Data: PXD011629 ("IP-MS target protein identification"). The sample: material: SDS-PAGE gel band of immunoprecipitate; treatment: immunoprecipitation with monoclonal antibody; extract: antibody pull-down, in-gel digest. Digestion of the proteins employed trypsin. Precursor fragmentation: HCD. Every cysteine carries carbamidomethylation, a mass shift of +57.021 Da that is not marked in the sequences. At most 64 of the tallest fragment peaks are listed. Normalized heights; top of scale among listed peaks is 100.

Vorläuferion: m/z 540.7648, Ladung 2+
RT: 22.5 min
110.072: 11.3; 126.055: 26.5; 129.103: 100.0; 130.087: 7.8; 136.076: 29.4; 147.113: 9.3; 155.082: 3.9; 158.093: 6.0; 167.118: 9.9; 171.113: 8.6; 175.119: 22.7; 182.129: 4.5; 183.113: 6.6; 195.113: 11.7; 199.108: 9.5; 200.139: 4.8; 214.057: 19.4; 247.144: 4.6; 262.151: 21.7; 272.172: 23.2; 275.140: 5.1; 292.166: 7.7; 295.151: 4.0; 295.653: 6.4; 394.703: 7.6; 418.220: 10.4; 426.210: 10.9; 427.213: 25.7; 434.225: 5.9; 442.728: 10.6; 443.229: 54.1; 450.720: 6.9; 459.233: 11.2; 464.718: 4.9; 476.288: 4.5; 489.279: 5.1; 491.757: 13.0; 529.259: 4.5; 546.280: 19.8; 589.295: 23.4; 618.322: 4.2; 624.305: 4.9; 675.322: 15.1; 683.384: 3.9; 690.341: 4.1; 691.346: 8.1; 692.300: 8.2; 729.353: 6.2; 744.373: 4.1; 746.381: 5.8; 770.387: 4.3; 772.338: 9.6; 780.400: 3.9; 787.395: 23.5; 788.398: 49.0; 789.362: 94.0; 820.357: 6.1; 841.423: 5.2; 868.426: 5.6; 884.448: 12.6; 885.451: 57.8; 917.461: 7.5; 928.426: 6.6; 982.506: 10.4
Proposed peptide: YKNEQGWR, probability 0.99
Chemical formula: C48H69N15O14
Calculated mass: 1079.5148 Da
Precursor error: +0.2 ppm
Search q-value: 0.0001
Organism: Homo sapiens
Observed mass: 1079.515 Da
Peaks accounted for:
| m/z | ion |
|---|---|
| 175.119 | y1+ |
| 418.220 | y3+ |
| 546.280 | y4+ |
| 675.322 | y5+ |
| 789.362 | y6+ |
| 917.461 | y7+ |
| 459.233 | y7++ |
| 292.166 | b2+ |
| 158.093 | y1-NH3+ |
| 772.338 | y6-NH3+ |
| 450.720 | y7-NH3++ |
| 275.140 | b2-NH3+ |
| 136.076 | imm Y |
Probable co-eluting peptide: STM[+15.9949]QELNSR (2+, m/z 541.25): y2+ 262.151, y4+ 489.279, y5+ 618.322, y6+ 746.381, b7+ 820.357